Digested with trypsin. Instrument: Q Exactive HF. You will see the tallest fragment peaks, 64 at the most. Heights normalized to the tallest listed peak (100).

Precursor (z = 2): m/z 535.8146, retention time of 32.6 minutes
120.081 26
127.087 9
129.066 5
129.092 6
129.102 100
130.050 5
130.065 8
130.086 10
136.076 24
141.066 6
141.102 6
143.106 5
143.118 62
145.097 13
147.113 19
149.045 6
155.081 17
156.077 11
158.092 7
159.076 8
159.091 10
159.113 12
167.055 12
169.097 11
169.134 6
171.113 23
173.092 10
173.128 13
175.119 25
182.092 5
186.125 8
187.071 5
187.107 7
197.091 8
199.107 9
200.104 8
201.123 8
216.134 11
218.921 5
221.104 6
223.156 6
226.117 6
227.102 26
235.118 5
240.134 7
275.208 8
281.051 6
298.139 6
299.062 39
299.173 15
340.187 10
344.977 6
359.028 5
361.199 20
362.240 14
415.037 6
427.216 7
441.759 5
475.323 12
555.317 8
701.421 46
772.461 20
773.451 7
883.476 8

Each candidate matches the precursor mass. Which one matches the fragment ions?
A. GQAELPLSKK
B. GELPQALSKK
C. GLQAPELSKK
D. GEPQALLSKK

Option C. Matched b and y ions per candidate: 4 for A, 5 for B, 8 for C and 5 for D.

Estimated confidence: 99%
Peak assignments: 147.11 = y1+ +K, 275.21 = y2+ +K, 362.24 = y3+ +S, 475.32 = y4+ +L, 701.42 = y6+ +PE, 772.46 = y7+ +A, 171.11 = b2+ +GL, 299.17 = b3+ +Q, 129.10 = y1-H2O+, 130.09 = y1-NH3+, 441.76 = y8-H2O++, 143.12 = a2+, 298.14 = int. APE, 340.19 = int. PEL, 427.22 = int. PELS, 555.32 = int. PELSK